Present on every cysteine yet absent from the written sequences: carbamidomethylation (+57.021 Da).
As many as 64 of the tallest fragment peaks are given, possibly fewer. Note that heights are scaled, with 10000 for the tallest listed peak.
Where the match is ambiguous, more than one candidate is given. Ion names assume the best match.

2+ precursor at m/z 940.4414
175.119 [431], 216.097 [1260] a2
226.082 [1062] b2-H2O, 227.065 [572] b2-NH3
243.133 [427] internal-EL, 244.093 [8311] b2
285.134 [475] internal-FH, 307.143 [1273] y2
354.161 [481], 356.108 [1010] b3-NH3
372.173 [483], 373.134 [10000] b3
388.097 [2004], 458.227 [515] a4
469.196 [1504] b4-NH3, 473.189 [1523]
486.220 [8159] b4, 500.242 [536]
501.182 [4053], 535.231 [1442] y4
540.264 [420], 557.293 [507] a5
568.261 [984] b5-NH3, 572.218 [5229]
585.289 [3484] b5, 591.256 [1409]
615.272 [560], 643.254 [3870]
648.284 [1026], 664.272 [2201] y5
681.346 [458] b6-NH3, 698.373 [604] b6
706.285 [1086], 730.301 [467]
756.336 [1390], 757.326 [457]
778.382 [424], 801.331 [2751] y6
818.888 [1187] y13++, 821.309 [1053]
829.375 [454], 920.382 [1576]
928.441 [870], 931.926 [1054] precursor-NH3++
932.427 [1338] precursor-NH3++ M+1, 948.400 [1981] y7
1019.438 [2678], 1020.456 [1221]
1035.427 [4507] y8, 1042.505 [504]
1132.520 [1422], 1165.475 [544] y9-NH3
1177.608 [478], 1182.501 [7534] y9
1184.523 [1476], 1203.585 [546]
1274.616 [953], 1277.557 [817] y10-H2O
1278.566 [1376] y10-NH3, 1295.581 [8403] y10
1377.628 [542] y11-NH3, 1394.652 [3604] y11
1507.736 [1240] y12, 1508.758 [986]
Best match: NEELVIFSFHENNCK, very high
Chemical formula: C82H122N22O27S
Theoretical neutral mass: 1878.8570 Da
Error: +6.0 ppm
Cleavages seen: 11 of 14
Protein match: Probable helicase senataxin (SETX, Q7Z333)
Taxon: Homo sapiens

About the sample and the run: In terms of species, the sample is from Homo sapiens. The peptides result from digestion with trypsin. MS2 fragmentation method: HCD.